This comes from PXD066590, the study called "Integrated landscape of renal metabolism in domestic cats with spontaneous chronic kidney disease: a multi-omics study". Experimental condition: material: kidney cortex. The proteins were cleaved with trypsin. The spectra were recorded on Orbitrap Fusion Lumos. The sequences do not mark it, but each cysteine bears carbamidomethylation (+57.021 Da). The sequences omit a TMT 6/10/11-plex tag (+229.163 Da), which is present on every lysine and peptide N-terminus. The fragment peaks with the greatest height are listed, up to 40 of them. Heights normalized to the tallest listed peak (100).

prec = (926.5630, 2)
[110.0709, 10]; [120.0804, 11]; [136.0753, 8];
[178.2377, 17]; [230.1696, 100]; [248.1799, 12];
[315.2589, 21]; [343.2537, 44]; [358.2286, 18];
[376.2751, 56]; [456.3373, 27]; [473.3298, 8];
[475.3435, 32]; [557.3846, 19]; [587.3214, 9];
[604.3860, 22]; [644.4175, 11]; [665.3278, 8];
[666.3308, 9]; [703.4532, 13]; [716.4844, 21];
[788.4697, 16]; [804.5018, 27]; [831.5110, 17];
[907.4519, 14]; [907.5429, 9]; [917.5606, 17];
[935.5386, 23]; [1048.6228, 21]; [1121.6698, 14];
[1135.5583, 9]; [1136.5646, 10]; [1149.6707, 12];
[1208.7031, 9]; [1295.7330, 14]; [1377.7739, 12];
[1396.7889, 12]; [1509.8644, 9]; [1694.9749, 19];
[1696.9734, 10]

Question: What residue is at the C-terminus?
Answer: Lysine (K).

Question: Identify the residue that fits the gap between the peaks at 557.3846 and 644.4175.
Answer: The separation is 87.0329, consistent with serine (S) at residue mass 87.0320.

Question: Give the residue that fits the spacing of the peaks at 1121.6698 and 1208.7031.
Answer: Observed difference: 87.0333. Matching residue: serine (S). Residue mass: 87.0320.

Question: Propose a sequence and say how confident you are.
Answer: LLTSSGFITVEVK
Conf.: very high, 99%

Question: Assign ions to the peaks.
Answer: y1 (376.2751), y2 (475.3435), y3 (604.3860), y4 (703.4532), y5 (804.5018), y8 (1121.6698), y9 (1208.7031), y10 (1295.7330), y11 (1396.7889), y12 (1509.8644), b1 (343.2537), b2 (456.3373), b3 (557.3846), b4 (644.4175), b6 (788.4697), b7 (935.5386), b8 (1048.6228), b9 (1149.6707), b11 (1377.7739), a1 (315.2589), a7 (907.5429), parent-H2O²⁺ (917.5606), immonium F (120.0804), intact tag (230.1696)

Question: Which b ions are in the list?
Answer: b1, b2, b3, b4, b6, b7, b8, b9 and b11.